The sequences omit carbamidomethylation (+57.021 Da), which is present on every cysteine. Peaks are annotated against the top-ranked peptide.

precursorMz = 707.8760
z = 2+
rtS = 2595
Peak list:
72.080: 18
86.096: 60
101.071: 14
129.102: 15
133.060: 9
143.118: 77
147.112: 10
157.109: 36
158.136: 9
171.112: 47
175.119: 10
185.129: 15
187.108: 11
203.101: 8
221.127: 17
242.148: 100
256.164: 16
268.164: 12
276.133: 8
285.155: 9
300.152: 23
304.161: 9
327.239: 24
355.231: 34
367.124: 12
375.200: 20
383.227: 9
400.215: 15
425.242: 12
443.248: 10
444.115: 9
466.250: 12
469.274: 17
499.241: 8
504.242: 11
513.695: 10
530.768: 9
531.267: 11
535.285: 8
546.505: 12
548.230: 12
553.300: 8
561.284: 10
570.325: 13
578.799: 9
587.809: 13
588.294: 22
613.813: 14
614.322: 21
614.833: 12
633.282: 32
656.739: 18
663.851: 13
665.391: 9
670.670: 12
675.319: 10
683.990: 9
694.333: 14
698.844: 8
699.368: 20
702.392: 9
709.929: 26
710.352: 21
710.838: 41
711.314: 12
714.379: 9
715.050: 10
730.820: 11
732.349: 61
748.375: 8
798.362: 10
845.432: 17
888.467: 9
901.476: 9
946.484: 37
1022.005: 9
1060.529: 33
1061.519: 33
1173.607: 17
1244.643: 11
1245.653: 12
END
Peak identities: 242.148 (b3) | 143.118 (a2) | 732.349 (y6) | 86.096 (L/I immonium) | 171.112 (b2) | 946.484 (y8) | 157.109 (y1-H2O) | 355.231 (b4) | 1060.529 (y9) | 633.282 (y5) | 327.239 (a4) | 614.322 (y11-NH3²⁺) | 375.200 (y3) | 699.368 (precursor-NH3²⁺) | 72.080 (V immonium) | 1173.607 (y10) | 845.432 (y7) | 469.274 (b5) | 185.129 (AL internal) | 400.215 (ALNT internal) | 613.813 (y11-H2O²⁺) | 663.851 (y12-NH3²⁺) | 570.325 (b6) | 1245.653 (y11 iso1) | 504.242 (y4) | 531.267 (y9²⁺ iso1) | 1244.643 (y11) | 443.248 (TLVE internal) | 175.119 (y1) | 578.799 (y10-NH3²⁺) | 530.768 (y9²⁺) | 665.391 (b7-H2O) | 304.161 (y2) | 553.300 (b6-NH3)
Match: AVALNTLVEEAER [0.99]
PTMs: none; Elemental formula: C60H103N17O22; Monoisotopic mass: 1413.7464 Da; Cleavages seen: 11 of 12

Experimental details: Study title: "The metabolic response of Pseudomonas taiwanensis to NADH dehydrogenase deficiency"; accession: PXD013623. The specimen is from Pseudomonas taiwanensis. Experimental condition: strain: VLB120; material: cells. Peptides were produced with trypsin as the protease. The instrument in this experiment was 6550 iFunnel Q-TOF LC/MS.